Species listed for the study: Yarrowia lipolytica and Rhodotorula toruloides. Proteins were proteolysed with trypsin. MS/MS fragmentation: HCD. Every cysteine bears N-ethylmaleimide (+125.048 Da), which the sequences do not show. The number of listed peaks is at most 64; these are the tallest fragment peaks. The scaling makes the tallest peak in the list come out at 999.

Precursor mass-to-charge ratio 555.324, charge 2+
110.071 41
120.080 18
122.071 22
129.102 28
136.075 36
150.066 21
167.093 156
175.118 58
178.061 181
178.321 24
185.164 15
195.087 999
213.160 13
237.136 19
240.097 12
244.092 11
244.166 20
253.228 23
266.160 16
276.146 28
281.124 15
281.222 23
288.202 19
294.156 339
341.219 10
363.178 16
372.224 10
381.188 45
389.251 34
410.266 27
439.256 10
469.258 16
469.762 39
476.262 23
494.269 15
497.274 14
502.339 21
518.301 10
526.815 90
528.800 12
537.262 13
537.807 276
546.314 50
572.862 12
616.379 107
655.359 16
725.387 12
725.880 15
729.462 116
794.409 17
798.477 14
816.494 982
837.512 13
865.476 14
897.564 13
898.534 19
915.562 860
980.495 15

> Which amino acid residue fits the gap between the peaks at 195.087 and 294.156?
That is a gap of 99.069, so it matches valine (V) (residue mass 99.068).

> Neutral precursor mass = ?
1108.633 Da [(m/z − 1.00728) × 2].

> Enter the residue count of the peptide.
10 residues long.

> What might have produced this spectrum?
GHVSLNLTLR, 0.99

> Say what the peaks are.
110.071	immonium H
167.093	a2
175.118	y1
195.087	b2
237.136	int(HV)
266.160	a3
276.146	b3-18
288.202	y2
294.156	b3
341.219	int(LNL)
363.178	b4-18
372.224	y3-17
381.188	b4
389.251	y3
476.262	b5-18
494.269	b5
502.339	y4
518.301	y9-17^2+
526.815	y9^2+
546.314	precursor-18^2+
616.379	y5
729.462	y6
798.477	y7-18
816.494	y7
898.534	y8-17
915.562	y8